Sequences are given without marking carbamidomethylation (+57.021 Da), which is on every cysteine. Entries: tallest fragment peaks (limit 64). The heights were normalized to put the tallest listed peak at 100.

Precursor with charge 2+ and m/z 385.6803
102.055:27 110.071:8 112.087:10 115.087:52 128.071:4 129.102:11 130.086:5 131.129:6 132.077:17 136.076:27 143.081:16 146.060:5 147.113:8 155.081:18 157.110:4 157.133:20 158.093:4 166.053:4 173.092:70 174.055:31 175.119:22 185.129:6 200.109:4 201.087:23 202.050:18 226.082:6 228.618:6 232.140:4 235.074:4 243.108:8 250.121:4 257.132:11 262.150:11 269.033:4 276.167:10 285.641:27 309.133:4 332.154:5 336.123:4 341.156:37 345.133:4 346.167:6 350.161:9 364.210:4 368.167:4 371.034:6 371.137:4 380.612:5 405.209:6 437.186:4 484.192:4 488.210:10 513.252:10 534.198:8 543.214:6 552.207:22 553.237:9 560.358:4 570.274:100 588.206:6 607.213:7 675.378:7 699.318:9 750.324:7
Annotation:
  175.119 y1 +R
  262.150 y2 +S
  228.618 y4^2 +GH
  513.252 y5 +G
  257.132 y5^2
  570.274 y6 +G
  285.641 y6^2
  699.318 y7 +E
  350.161 y7^2
  201.087 b2 +AE
  157.110 y1-H2O
  158.093 y1-NH3
  341.156 y7-H2O^2
  173.092 a2
  309.133 int. GGGH
  102.055 imm E
  110.071 imm H
  112.087 imm R-NH3
Peptide: AEGGGHSR (very high)
Monoisotopic mass: 769.3467 Da
Error: -0.9 ppm
Backbone bonds with an ion: 6 of 7
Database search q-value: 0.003
Source protein: Secretogranin-1 (CHGB, P05060)
Residues: 124-131
Species: Homo sapiens
Peptide ends: one end was not made by the enzyme
Residues the ladder does not order: G5-H6

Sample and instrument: Material from Homo sapiens was analysed. The proteins underwent trypsin digestion. The peptide ions were fragmented by HCD.